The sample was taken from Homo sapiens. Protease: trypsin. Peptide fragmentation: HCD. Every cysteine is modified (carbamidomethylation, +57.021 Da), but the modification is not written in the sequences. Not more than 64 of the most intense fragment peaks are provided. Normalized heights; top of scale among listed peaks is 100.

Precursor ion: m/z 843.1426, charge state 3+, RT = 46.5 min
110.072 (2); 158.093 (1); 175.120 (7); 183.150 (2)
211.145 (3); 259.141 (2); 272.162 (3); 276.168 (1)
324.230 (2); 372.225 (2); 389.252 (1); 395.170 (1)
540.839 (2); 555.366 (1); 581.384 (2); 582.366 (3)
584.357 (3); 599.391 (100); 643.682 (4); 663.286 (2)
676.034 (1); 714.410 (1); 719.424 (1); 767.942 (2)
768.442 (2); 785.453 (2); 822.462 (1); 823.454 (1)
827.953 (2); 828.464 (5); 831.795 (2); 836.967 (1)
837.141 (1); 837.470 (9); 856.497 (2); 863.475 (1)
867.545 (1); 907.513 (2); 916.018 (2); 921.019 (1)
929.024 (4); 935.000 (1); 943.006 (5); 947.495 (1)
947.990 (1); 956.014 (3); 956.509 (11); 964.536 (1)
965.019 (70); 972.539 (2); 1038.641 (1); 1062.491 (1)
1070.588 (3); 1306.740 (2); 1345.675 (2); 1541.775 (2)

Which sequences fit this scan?
TGLVGRGLLGRWGPNHAADPIITR
Match confidence: confident, 99%
Other contenders: none

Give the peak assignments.
- 599.391: y5
- 965.019: b19^2
- 956.509: b19-17^2
- 837.470: parent-17^3
- 175.120: y1
- 272.162: b3
- 211.145: int. PI
- 582.366: y5-17
- 1070.588: y20-17^2
- 956.014: b19-18^2
- 584.357: b6
- 183.150: int. PI-28
- 768.442: b15^2 isotope
- 581.384: y5-18
- 856.497: y8
- 767.942: b15^2
- 972.539: y18^2
- 785.453: y7
- 259.141: y2-17
- 372.225: y3-17
- 324.230: int. PII
- 827.953: b16-17^2
- 110.072: imm H
- 1306.740: b13-17
- 540.839: b11^2
- 907.513: b18^2
- 837.141: parent-18^3
- 863.475: b17-17^2
- 158.093: y1-17
- 276.168: y2
- 867.545: b9
- 395.170: int. HAAD
- 389.252: y3

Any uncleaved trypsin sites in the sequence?
The peptide has 2, after R6 and R11.

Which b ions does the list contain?
b3, b6, b9, b11, b15, b18 and b19.

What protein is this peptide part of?
ADP-ribose pyrophosphatase, mitochondrial (NUDT9, Q9BW91), residues 154 to 177.

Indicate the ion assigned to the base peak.
Peak m/z 599.391 -> y5: the last 5 residues (PIITR), charge 1+.